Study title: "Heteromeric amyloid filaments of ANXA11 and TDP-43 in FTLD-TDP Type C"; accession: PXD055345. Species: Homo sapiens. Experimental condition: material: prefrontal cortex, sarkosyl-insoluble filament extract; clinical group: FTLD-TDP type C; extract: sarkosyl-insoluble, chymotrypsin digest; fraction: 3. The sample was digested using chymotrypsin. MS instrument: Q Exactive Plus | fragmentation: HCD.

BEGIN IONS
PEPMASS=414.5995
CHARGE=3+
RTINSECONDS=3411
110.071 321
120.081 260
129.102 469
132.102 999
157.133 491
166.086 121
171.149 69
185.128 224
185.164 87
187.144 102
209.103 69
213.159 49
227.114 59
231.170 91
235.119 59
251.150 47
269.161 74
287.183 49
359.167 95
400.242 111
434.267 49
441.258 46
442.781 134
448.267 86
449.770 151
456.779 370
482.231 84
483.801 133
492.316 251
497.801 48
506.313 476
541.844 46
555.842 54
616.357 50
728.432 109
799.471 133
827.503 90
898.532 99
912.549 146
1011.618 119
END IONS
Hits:
#1 KDKKEVAIVVL, 99%
Elemental formula: C57H104N14O16
Monoisotopic mass: 1240.7755 Da
Intensity explained: 54%
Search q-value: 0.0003
Species: Homo sapiens
Measured neutral mass: 1240.777 Da
Order not fixed by the main ion series: K1-V6
Interpreted peaks:
132.10 y1
157.13 internal-AI-CO
185.13 internal-AI
213.16 y2-H2O
231.17 y2
400.24 b7^2+
448.27 b8-NH3^2+
456.78 b8^2+
497.80 b9-NH3^2+
506.31 b9^2+
555.84 b10^2+
728.43 b6
799.47 b7
912.55 b8
1011.62 b9